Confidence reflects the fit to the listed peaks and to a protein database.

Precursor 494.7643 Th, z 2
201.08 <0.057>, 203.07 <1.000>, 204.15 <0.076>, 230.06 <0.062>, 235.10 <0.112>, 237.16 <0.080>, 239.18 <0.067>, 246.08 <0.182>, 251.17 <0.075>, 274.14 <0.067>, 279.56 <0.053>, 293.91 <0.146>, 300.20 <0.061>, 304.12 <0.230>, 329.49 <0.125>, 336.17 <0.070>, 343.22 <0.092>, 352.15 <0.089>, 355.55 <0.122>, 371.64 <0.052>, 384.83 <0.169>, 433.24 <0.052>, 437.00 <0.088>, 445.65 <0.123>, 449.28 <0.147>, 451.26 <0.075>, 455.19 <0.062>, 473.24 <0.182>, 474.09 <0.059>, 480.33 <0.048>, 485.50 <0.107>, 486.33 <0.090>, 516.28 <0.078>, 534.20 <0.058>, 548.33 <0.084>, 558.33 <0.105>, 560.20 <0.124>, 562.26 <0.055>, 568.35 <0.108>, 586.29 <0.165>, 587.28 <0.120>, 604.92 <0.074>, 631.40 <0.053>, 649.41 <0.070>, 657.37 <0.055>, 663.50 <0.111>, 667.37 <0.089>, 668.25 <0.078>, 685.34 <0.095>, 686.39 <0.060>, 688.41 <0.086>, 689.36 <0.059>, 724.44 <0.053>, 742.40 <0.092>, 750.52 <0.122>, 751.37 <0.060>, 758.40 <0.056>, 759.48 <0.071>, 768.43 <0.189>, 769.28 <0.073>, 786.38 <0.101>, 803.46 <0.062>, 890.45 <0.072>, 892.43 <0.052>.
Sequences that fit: {"HPTHLVTPS": "very strong, 99%"}
Mods: none
Molecular formula: C44H69N13O13
Calculated mass: 987.5138 Da
Error: +0.3 ppm
Intensity explained: 43%
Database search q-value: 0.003
Precursor neutral mass: 987.514 Da
Specificity: one end was not made by the enzyme
Residues the ladder does not order: H1-P2, P8-S9
Assigned peaks: 203.07 [y2], 304.12 [y3], 768.43 [b7-H2O], 473.24 [b4], 586.29 [b5], 235.10 [b2], 568.35 [b5-H2O], 558.33 [a5], 786.38 [b7], 685.34 [b6], 343.22 [b6++], 667.37 [b6-H2O], 516.28 [y5], 769.28 [b7-H2O iso1], 336.17 [b3], 455.19 [b4-H2O], 474.09 [b4 iso1], 758.40 [a7], 657.37 [a6]

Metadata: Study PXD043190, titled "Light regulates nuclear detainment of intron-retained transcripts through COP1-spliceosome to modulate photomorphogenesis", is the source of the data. The analysed material came from Arabidopsis thaliana. Digestion protease: trypsin. How were the spectra acquired? On Orbitrap Fusion, using HCD. Fragments were measured at unit resolution, so match them within 0.5 m/z.